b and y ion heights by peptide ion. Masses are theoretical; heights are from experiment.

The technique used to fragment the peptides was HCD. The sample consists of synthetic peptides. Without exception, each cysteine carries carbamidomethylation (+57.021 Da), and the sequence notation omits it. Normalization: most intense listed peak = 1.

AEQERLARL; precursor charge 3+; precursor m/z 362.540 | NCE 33
727.37;0.051 <b6> / 507.79;0.883 <y8(2+)> /
472.32;0.265 <y4> / 443.27;1.000 <y7(2+)> /
379.24;0.182 <y6(2+)> / 359.24;0.398 <y3> /
314.72;0.173 <y5(2+)> / 288.20;0.093 <y2> /
201.09;0.123 <b2> / 132.10;0.075 <y1>

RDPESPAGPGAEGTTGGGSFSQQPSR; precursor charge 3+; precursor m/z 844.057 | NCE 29
1495.68;0.034 <y15> / 1480.67;0.031 <b16> /
1423.64;0.051 <b15> / 1366.63;0.221 <y14> /
1322.60;0.114 <b14> / 1309.61;0.088 <y13> /
1221.55;0.104 <b13> / 1208.57;0.358 <y12> /
1164.53;0.223 <b12> / 1107.52;0.768 <y11> /
1086.48;0.049 <b23(2+)> / 1050.50;0.373 <y10> /
1035.49;0.122 <b11> / 1022.45;0.025 <b22(2+)> /
993.47;0.257 <y9> / 936.45;0.197 <y8> /
849.42;0.298 <y7> / 841.37;0.059 <b19(2+)> /
812.37;0.028 <y17(2+)> / 797.86;0.052 <b18(2+)> /
769.35;0.068 <b17(2+)> / 740.84;0.050 <b16(2+)> /
712.33;0.104 <b15(2+)> / 702.35;0.412 <y6> /
683.82;0.037 <y14(2+)> / 682.32;0.026 <b6> /
661.80;0.137 <b14(2+)> / 655.31;0.033 <y13(2+)> /
615.32;0.159 <y5> / 611.28;0.149 <b13(2+)> /
604.79;0.087 <y12(2+)> / 582.77;0.177 <b12(2+)> /
554.26;0.049 <y11(2+)> / 525.75;0.021 <y10(2+)> /
518.25;0.121 <b11(2+)> / 487.26;0.282 <y4> /
468.73;0.020 <y8(2+)> / 454.22;0.019 <b9(2+)> /
425.21;0.016 <y7(2+)> / 377.18;0.024 <b7(2+)> /
359.20;1.000 <y3> / 262.15;0.064 <y2> /
175.12;0.076 <y1>

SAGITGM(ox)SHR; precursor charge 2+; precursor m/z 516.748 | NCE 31
874.42;0.276 <y8> / 817.40;0.099 <y7> /
704.31;1.000 <y6> / 603.27;0.362 <y5> /
546.25;0.048 <y4> / 473.23;0.093 <y9(2+)> /
437.71;0.263 <y8(2+)> / 430.23;0.055 <b5> /
409.20;0.065 <y7(2+)> / 399.21;0.087 <y3> /
352.66;0.204 <y6(2+)> / 329.18;0.108 <b4> /
312.18;0.050 <y2> / 302.14;0.021 <y5(2+)> /
216.10;0.564 <b3> / 175.12;0.133 <y1> /
159.08;0.199 <b2>

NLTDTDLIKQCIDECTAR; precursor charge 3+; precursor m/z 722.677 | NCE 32
1393.66;0.102 <y11> / 1280.57;0.467 <y10> /
1152.48;0.531 <y9> / 1024.42;0.453 <y8> /
969.95;1.000 <y16(2+)> / 960.94;0.132 <b16(2+)> /
919.42;0.301 <y15(2+)> / 910.41;0.074 <b15(2+)> /
864.39;0.266 <y7> / 861.91;0.316 <y14(2+)> /
753.87;0.521 <y12(2+)> / 751.30;0.471 <y6> /
697.33;0.127 <y11(2+)> / 640.79;0.434 <y10(2+)> /
636.28;0.304 <y5> / 507.23;0.174 <y4> /
329.18;0.138 <b3> / 228.13;0.619 <b2> /
175.12;0.375 <y1>

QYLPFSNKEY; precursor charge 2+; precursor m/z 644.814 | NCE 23
1107.55;0.252 <b9> / 997.50;0.345 <y8> /
884.41;1.000 <y7> / 787.36;0.071 <y6> /
640.29;0.156 <y5> / 553.26;0.069 <y4> /
499.25;0.086 <y8(2+)> / 442.71;0.431 <y7(2+)> /
405.21;0.410 <b3> / 292.13;0.380 <b2> /
182.08;0.523 <y1>

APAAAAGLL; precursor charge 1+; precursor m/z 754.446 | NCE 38
683.41;0.015 <y8> / 623.35;0.018 <b8> /
510.27;0.124 <b7> / 453.25;0.091 <b6> /
382.21;0.500 <b5> / 373.24;0.011 <y4> /
311.17;0.972 <b4> / 302.21;0.021 <y3> /
245.19;0.067 <y2> / 240.13;1.000 <b3> /
169.10;0.458 <b2> / 132.10;0.022 <y1>